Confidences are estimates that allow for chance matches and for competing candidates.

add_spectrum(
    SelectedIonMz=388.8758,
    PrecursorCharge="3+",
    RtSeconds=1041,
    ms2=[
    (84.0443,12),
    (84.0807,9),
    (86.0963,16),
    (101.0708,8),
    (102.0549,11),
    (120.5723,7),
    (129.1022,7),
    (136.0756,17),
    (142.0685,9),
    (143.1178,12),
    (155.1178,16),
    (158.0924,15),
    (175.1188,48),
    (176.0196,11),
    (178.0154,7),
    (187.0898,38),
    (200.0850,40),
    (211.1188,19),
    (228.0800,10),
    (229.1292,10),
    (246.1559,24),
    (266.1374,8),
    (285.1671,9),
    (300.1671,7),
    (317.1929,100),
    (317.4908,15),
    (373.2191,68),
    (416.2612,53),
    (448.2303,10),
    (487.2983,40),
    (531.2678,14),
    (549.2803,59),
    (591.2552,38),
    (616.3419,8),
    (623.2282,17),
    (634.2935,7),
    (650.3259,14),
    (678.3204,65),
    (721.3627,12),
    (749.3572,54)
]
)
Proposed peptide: (cam)-ARYTEAVAAR
How sure: moderate, 75%
Close rivals: another sequence or form, very weak, 25%
Measured neutral mass: 1163.606 Da
Fragment ions:
- 317.1929: y3
- 678.3204: b5
- 549.2803: b4
- 749.3572: b6
- 416.2612: y4
- 175.1188: y1
- 487.2983: y5
- 246.1559: y2
- 136.0756: immonium Y
- 158.0924: y1-NH3
- 531.2678: b4-H2O
- 650.3259: a5
- 721.3627: a6
- 84.0443: immonium E-H2O
- 102.0549: immonium E
- 448.2303: b3
- 229.1292: y2-NH3
- 285.1671: b2
- 616.3419: y6
- 266.1374: b4-H2O^2
- 101.0708: a1
- 300.1671: y3-NH3

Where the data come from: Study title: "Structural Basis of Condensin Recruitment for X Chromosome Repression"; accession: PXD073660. Taxonomy: Caenorhabditis elegans. Sample details: treatment: BS3 cross-linking; dose: 0.5 mM BS3; extract: in-gel trypsin digest of cross-linked bands. Digestion of the proteins employed trypsin. The data come from Orbitrap Ascend.